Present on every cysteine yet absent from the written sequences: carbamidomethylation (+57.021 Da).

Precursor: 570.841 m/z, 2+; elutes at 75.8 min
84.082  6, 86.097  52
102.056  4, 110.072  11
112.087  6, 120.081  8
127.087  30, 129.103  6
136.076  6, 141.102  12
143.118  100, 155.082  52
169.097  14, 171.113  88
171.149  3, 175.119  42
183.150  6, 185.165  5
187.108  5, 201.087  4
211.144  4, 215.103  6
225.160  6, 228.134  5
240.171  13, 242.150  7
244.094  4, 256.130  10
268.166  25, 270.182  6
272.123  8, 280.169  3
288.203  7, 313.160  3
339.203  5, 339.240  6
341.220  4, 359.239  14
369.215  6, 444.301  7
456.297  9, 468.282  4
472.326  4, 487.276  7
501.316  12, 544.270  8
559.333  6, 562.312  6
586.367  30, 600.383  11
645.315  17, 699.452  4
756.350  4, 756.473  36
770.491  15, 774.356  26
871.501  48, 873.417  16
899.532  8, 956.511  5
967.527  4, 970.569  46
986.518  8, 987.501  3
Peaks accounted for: 175.119 (y1) | 288.203 (y2) | 359.239 (y3) | 472.326 (y4) | 586.367 (y5) | 699.452 (y6) | 756.473 (y7) | 871.501 (y8) | 970.569 (y9) | 171.113 (b2) | 270.182 (b3) | 143.118 (a2) | 187.108 (VD-28 internal) | 215.103 (VD internal) | 228.134 (IN internal) | 272.123 (VDG internal) | 341.220 (INI internal) | 86.097 (immonium L/I) | 112.087 (immonium R-17)
Candidate: AVVDGINIAIR (99%)
Formula: C50H89N15O15
Monoisotopic mass: 1139.6663 Da
Backbone bonds with an ion: 9 of 10
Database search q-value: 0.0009
Species: Paracoccus denitrificans
Observed mass: 1139.667 Da
Likely also present: VAAEGLVGVAVR (2+, m/z 570.84): 242.150 (b3) | 501.316 (y5) | 600.383 (y6) | 770.491 (y8) | 899.532 (y9)

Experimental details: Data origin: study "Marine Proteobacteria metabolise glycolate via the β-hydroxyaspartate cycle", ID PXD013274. Sampled organism(s): Paracoccus denitrificans PD1222. Experimental condition: strain: PD1222; material: cells; time: mid-exponential phase; extract: SDS lysate, tryptic peptides (SP3). Proteins were proteolysed with trypsin. Instrument: Q Exactive.